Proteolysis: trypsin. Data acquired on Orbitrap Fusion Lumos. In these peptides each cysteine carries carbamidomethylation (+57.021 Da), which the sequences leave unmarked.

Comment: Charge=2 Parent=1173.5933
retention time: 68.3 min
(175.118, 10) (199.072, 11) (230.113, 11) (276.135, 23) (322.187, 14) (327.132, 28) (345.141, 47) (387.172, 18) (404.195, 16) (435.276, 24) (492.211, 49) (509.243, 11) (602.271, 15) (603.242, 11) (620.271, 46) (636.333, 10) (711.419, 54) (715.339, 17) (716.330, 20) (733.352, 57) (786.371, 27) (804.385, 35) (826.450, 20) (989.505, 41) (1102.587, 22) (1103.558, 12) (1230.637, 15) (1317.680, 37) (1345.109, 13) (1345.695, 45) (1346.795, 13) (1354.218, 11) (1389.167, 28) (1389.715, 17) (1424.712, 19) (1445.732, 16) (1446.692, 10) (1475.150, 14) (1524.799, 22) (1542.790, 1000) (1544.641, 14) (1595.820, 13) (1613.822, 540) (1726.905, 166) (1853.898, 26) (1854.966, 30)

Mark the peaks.
y1 +R	175.118
y2 +F	322.187
y3 +L	435.276
y5 +YI	711.419
y6 +D	826.450
y7 +Y	989.505
y8 +I	1102.587
y9 +Q	1230.637
y10 +S	1317.680
y11 +Q	1445.732
y12 +P	1542.790
y13 +A	1613.822
y14 +I	1726.905
y15 +Q	1854.966
b3 +DTQ	345.141
b4 +F	492.211
b5 +Q	620.271
b6 +I	733.352
b7 +A	804.385
y12-H2O	1524.799
y13-H2O	1595.820
b2-H2O	199.072
b3-H2O	327.132
b5-NH3	603.242
b6-H2O	715.339
b6-NH3	716.330
b7-H2O	786.371
TQ internal	230.113
QF internal	276.135

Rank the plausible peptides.
DTQFQIAPQSQIYDYILFR
Match confidence: almost certain, 99%